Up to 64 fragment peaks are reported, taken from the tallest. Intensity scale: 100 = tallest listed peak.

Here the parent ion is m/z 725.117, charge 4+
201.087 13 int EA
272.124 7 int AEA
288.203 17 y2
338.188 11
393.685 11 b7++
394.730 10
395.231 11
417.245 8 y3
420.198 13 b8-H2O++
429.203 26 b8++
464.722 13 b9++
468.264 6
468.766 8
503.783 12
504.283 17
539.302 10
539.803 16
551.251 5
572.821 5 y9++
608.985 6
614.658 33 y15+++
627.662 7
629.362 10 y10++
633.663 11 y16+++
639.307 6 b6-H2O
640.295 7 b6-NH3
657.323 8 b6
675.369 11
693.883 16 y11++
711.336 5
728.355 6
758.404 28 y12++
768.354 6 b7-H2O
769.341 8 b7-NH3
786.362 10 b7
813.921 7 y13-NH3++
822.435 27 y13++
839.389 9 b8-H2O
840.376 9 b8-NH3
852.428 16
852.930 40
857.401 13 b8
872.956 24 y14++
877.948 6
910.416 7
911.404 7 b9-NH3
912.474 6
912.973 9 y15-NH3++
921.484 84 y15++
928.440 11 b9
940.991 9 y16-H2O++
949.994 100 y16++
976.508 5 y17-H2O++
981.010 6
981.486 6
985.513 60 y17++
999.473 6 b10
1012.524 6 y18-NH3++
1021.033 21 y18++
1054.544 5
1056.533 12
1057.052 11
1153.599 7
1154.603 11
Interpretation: QKEAEAEAAAGPTQEELLTEIRDELR
Assignment confidence: very high, 99%
Chemical formula: C121H201N35O47; Intensity explained: 71%; Source protein: Large-conductance mechanosensitive channel (mscL, A1B4B3); Neutral mass: 2896.439 Da; Residues the ladder does not order: Q1-A6, L18-D23, L25-R26

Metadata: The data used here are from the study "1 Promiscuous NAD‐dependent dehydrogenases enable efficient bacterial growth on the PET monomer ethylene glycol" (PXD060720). Sampled organism(s): Paracoccus denitrificans SD1. Conditions of this sample: material: cells. Proteolytic enzyme: trypsin. Fragmentation: HCD; instrument: Orbitrap Exploris 480.